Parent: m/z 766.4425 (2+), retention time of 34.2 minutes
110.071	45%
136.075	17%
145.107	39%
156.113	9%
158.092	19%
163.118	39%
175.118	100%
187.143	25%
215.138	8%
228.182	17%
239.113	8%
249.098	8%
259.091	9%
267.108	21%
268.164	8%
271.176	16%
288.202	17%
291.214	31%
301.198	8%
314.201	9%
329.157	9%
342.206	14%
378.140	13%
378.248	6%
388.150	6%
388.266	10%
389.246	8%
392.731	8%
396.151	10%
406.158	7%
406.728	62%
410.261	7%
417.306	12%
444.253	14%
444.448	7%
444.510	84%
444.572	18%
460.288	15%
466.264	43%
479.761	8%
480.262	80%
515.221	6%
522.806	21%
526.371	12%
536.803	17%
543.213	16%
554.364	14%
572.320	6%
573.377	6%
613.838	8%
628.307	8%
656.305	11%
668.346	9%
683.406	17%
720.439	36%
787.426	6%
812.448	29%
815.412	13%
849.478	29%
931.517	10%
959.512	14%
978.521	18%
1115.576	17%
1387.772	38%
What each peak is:
imm H 110.07
cleaved tag 145.11
y1-17 158.09
y1 175.12
internal TI-28 187.14
internal TI 215.14
internal HE-28 239.11
internal HE-18 249.10
internal EE 259.09
internal HE 267.11
y2-17 271.18
y2 288.20
internal HEE-18 378.14
internal EEF-18 388.15
y3 389.25
internal HEE 396.15
internal EEF 406.16
b1 417.31
y4 460.29
b5^2 480.26
a2 526.37
b6^2 536.80
internal HEEF 543.21
b2 554.36
b7^2 572.32
b8-18^2 613.84
b3 683.41
y6 720.44
b4 812.45
y7 849.48
a5 931.52
b5 959.51
y8 978.52
y9 1115.58
Hits:
  [iTRAQ4plex]-K[iTRAQ4plex]HEEFIATIR [99%]
Mods: an iTRAQ 4-plex tag on the N-terminus and an iTRAQ 4-plex tag on K1; Elemental formula: C64[13C]6H114N18[15N]2O18; Theoretical neutral mass: 1530.8762 Da; Precursor error: -3.8 ppm; Share of listed intensity explained: 57%; Bond coverage: 9 of 9; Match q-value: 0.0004; Protein: Zinc finger C2HC domain-containing protein 1A (ZC2HC1A, Q96GY0); Species: Homo sapiens; Observed mass: 1530.870 Da

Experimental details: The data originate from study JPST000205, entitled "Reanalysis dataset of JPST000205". The biological source of the sample is Homo sapiens. Quantitative proteomics comparing a metastatic clone of the colorectal cancer cell line HCT116 with its non-metastatic parent clone. Samples were iTRAQ 4-plex labelled (metastatic: 116/117. Sample conditions: strain: HCT116; material: cells; health: colorectal cancer; itraq mix: metastatic clone (116, 117) vs non-metastatic parent clone (114, 115). Peptides were produced with trypsin as the protease. Analysis was carried out on LTQ Orbitrap Velos.